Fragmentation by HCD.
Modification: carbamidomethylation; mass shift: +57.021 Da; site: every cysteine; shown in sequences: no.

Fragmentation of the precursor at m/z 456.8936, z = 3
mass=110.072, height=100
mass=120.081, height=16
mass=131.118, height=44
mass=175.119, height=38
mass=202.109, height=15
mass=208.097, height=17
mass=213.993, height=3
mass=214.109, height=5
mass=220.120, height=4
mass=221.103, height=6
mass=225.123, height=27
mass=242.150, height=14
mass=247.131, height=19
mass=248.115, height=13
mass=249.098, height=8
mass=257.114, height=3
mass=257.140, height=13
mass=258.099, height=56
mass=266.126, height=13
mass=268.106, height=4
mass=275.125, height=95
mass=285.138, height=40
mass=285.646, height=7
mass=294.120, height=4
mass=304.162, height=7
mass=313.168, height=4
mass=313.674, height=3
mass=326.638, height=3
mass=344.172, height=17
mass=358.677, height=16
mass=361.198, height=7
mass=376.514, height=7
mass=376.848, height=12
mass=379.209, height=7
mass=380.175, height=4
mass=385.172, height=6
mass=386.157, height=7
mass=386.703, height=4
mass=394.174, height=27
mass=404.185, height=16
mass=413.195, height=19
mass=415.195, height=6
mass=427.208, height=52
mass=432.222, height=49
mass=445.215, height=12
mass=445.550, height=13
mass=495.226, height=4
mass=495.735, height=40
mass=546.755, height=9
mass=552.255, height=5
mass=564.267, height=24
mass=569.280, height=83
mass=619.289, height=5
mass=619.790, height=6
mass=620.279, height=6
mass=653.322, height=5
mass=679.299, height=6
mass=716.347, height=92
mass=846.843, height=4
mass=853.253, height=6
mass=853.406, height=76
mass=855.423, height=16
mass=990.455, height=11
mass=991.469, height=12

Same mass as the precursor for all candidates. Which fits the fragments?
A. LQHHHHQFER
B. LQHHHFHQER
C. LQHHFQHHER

The answer is LQHHHFHQER, option B.

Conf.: 99%
Peak labels: 110.072: immonium H, 120.081: immonium F, 175.119: y1, 208.097: y3-NH3(2+), 225.123: b2-NH3, 242.150: b2, 247.131: int(HH-CO), 266.126: int(QH), 275.125: int(HH), 304.162: y2, 358.677: y5(2+), 361.198: b3-H2O, 376.514: y8(3+), 379.209: b3, 413.195: int(FHQ), 415.195: y3-NH3, 427.208: y6(2+), 432.222: y3, 495.735: y7(2+), 552.255: y4-NH3, 564.267: y8(2+), 569.280: y4, 619.289: y9-H2O(2+), 619.790: y9-H2O(2+) iso1, 653.322: b5, 716.347: y5, 853.406: y6, 990.455: y7